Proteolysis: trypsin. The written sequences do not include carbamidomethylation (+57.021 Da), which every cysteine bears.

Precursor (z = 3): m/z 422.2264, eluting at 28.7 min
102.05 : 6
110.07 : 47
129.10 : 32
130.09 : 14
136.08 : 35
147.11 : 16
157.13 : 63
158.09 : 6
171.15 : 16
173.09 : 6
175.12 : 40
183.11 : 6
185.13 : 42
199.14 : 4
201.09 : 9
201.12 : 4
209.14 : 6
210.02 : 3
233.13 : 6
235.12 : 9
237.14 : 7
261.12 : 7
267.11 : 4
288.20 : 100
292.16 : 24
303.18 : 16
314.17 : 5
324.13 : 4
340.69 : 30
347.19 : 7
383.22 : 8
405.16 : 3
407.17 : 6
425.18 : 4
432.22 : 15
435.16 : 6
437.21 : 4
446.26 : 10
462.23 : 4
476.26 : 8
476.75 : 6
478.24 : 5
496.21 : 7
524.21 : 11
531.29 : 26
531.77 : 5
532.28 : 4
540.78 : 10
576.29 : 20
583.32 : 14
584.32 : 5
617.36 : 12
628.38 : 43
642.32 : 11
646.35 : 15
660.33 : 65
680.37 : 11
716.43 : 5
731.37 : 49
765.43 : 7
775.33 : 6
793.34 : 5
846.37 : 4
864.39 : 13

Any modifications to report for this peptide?
No modification to report.

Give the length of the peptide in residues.
The peptide is 11 residues long.

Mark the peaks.
102.05	E immonium
110.07	H immonium
157.13	a2
158.09	y1-NH3
173.09	AE-CO internal
175.12	y1
185.13	b2
201.09	AE internal
235.12	HP internal
267.11	EH internal
288.20	y2
314.17	b3
324.13	GEH internal
383.22	y6²⁺
476.26	y8²⁺
531.77	y9-H2O²⁺
540.78	y9²⁺
576.29	y10²⁺
628.38	y5
765.43	y6

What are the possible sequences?
IAEGEHPKDIR (very strong)

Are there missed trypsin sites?
Missed after K8; count 1.

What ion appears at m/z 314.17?
m/z 314.17 is b3: the first 3 residues (IAE), charge 1+.

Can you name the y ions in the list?
y1, y2, y5, y6, y8, y9 and y10.

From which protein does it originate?
Dolichyl-diphosphooligosaccharide--protein glycosyltransferase subunit STT3B (Stt3b, Q3TDQ1), residues 678 to 688.